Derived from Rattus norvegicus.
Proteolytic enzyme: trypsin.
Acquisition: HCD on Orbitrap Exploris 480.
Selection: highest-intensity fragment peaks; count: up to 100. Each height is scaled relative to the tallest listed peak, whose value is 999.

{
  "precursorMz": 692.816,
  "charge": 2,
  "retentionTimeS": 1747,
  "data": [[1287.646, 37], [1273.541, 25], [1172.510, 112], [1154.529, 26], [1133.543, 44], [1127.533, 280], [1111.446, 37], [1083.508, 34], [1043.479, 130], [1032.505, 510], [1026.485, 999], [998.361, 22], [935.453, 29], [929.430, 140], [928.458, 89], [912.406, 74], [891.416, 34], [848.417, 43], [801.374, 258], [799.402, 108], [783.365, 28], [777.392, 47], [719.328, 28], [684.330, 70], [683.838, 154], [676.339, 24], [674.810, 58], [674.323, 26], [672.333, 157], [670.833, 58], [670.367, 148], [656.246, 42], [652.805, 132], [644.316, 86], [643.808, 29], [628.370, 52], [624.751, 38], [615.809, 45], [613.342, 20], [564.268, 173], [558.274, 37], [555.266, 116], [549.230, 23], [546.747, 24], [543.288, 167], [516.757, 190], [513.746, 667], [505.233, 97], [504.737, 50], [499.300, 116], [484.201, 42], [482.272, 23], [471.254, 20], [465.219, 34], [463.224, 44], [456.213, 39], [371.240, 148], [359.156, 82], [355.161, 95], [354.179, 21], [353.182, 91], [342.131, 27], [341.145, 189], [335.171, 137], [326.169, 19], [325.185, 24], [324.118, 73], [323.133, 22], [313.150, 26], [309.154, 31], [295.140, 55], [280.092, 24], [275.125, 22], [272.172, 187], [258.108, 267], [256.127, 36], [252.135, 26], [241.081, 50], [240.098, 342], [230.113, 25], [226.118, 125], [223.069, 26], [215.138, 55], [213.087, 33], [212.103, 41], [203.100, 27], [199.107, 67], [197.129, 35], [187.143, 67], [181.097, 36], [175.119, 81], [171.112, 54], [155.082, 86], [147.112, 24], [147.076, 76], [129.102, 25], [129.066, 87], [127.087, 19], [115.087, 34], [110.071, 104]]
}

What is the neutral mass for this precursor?
1383.617 Da. Working: subtract the proton mass 1.00728 from the m/z, then multiply by 2.

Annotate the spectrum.
1026.485	y9
513.746	y9++
240.098	b2-H2O
1127.533	y10
258.108	b2
801.374	y7
341.145	b3-H2O
272.172	y2
564.268	y10++
543.288	y5
672.333	y6
371.240	y3
929.430	y8
226.118	internal PQ
555.266	y10-H2O++
505.233	y9-NH3++
355.161	internal PQE
359.156	b3
175.119	y1
912.406	y8-NH3
199.107	internal TP
171.112	internal TP-CO
241.081	b2-NH3
504.737	y9-H2O++
484.201	internal PQEE
456.213	b4
181.097	internal TP-H2O
197.129	internal VP
465.219	y8++
783.365	y7-H2O
342.131	b3-NH3
230.113	a2

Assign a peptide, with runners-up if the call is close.
- EQTPQEEGDVPR 90%

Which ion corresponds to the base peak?
The peak at m/z 1026.485 is y9: the last 9 residues (PQEEGDVPR), charge 1+.

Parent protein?
Golgi membrane protein 1 (Golm1, A0ABK0M4C4), residues 286 to 297; it is shared, with other genes numbering 1.

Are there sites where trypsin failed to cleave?
There are none.